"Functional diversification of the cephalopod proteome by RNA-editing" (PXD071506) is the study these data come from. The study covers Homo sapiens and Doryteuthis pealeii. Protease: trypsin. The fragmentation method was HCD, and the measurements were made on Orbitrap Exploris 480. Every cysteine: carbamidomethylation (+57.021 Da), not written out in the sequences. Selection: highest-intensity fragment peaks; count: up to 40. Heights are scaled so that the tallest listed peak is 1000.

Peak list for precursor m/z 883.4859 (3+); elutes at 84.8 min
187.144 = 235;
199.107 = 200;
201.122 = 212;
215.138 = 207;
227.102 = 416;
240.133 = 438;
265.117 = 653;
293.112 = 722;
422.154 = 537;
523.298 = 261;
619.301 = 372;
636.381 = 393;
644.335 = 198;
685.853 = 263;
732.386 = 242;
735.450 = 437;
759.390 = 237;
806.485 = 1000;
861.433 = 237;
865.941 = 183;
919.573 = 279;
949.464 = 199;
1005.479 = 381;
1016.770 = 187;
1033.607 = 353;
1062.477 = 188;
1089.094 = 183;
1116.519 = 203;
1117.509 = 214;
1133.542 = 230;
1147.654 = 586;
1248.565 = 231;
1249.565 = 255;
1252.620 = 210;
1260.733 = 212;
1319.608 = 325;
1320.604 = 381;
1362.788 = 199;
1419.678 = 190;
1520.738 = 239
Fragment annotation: 523.298 [y4]; 636.381 [y5 +L]; 735.450 [y6 +V]; 806.485 [y7 +A]; 919.573 [y8 +L]; 1033.607 [y9 +N]; 1147.654 [y10 +N]; 1260.733 [y11 +L]; 1089.094 [y21 2+]; 644.335 [b13 2+]; 240.133 [b2-H2O]; 685.853 [b14-H2O 2+]
Match: EKTLGPDHPAVAATLNNLAVLYGKR [strong]
Modifications: none; Molecular formula: C118H194N34O35; Mass error: -3.3 ppm; Explained intensity: 36%; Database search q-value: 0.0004; From protein: Kinesin light chain (P46825); Position in protein: 293-317; Stretches of unproven order: E1-L4, G5-A13, Y22-R25